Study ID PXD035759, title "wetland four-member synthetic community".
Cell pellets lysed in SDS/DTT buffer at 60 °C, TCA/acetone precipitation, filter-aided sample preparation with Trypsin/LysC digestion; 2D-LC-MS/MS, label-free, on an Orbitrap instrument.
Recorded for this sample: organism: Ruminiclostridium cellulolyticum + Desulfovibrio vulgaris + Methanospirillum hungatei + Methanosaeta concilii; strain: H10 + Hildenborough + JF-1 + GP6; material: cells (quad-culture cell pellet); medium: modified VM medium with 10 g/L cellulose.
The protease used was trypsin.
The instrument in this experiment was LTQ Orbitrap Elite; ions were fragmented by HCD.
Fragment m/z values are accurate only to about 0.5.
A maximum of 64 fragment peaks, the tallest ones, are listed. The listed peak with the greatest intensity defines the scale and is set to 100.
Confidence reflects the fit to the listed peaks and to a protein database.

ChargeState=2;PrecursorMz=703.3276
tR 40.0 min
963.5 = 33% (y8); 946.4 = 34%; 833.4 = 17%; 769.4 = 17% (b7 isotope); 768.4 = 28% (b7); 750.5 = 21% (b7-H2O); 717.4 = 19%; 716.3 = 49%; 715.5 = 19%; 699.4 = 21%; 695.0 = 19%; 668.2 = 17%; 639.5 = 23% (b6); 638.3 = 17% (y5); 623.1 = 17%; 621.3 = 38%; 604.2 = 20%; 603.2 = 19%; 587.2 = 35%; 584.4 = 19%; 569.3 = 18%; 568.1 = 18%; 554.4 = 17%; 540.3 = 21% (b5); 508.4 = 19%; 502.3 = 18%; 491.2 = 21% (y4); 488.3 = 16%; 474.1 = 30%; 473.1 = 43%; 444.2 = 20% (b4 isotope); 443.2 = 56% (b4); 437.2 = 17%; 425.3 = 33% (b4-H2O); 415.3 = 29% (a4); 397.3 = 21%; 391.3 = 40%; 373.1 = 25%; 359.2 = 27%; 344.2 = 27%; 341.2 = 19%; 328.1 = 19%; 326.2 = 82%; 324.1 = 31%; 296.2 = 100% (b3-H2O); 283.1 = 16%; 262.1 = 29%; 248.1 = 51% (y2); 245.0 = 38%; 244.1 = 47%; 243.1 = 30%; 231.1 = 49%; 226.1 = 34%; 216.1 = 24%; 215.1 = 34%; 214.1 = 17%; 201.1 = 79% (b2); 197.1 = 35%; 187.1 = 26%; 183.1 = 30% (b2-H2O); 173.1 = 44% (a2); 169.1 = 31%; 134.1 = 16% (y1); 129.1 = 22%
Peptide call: VTIEPVEFNEND
Certainty: confident, 99%
Chemical formula: C61H92N14O24; Theoretical neutral mass: 1404.6409 Da; Error: -0.2 ppm; Bonds covered: 8 of 11; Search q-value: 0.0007; Source protein: Na-Ca exchanger/integrin-beta4 (Ccel_2489, B8I652); Residues: 550-561; Protein's organism: Ruminiclostridium cellulolyticum; Order not fixed by the main ion series: V1-T2, I3-E4, N9-E10